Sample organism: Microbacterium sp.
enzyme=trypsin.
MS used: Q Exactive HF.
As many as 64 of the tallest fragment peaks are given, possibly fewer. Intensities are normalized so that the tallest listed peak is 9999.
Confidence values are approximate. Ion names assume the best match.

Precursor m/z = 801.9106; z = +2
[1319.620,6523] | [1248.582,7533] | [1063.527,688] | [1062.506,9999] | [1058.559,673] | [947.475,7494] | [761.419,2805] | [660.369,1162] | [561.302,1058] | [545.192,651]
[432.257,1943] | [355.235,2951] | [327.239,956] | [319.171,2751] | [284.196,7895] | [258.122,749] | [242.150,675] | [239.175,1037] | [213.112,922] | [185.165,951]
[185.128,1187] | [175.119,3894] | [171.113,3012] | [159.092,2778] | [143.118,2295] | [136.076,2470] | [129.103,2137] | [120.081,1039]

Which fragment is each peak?
y1 175.119 | y3 319.171 | y4 432.257 | y5 561.302 | y6 660.369 | y7 761.419 | y9 947.475 | y10 1062.506 | y11 1248.582 | y12 1319.620 | b2 171.113 | b3 284.196 | b4 355.235 | a2 143.118 | a4 327.239 | int IA 185.128 | int AW 258.122 | imm(W) 159.092

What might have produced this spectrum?
GLIAWDGETVEIGSR (confidence 99%)

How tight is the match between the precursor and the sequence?
The calculated m/z equals 801.9097; accordingly, the error equals +1.1 ppm.

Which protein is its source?
DNA ligase (ATP) (F6W70_14350, A0AAD3X3N5, Microbacterium maritypicum), residues 38 to 52; number of other genes with the same peptide: 3.